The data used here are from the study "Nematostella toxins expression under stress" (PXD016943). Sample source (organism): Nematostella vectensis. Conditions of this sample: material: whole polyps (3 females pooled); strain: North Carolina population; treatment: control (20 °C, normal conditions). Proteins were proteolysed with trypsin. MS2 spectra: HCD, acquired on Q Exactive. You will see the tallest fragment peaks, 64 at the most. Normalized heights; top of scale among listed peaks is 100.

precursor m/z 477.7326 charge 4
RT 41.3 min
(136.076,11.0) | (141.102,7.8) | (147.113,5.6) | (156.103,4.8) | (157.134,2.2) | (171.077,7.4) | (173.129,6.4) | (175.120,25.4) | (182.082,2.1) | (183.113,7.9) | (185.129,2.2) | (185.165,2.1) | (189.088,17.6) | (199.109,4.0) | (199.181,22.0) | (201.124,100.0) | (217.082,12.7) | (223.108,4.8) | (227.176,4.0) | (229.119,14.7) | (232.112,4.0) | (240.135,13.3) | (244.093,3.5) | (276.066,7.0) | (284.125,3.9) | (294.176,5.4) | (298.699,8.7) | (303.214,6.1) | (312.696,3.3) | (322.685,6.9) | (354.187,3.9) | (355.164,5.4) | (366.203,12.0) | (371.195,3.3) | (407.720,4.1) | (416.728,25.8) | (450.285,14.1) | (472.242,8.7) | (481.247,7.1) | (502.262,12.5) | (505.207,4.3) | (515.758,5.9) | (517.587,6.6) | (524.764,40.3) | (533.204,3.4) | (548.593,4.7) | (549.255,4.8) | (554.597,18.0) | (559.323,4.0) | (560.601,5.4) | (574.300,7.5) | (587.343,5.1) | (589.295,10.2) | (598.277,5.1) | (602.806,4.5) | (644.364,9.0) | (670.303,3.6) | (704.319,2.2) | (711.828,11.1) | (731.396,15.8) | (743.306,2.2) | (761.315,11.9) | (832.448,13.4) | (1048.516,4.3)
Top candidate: DLEKDC[Carbamidomethyl]VSETSGHFKR (confident)
Formula: C79H126N24O29S; Theoretical neutral mass: 1906.8843 Da; Error: +8.9 ppm; Cleavages seen: 13 of 15; Protein match: Annexin (NEMVEDRAFT_v1g195888, A7T6G0); Neutral mass: 1906.901 Da
Identified fragments:
171.077,internal TS-H2O
175.120,y(1)
189.088,internal TS
201.124,a(2)
217.082,internal SE
229.119,b(2)
276.066,internal DC[Carbamidomethyl]
294.176,y(4)^2+
303.214,y(2)
322.685,y(5)^2+
366.203,y(6)^2+
407.720,y(7)-H2O^2+
416.728,y(7)^2+
450.285,y(3)
472.242,y(8)-H2O^2+
481.247,y(8)^2+
515.758,y(9)-H2O^2+
517.587,y(13)^3+
524.764,y(9)^2+
533.204,internal EKDC[Carbamidomethyl]
560.601,y(14)^3+
574.300,y(10)^2+
587.343,y(4)
644.364,y(5)
711.828,y(12)^2+
731.396,y(6)
743.306,b(6)-H2O
761.315,b(6)
832.448,y(7)
1048.516,y(9)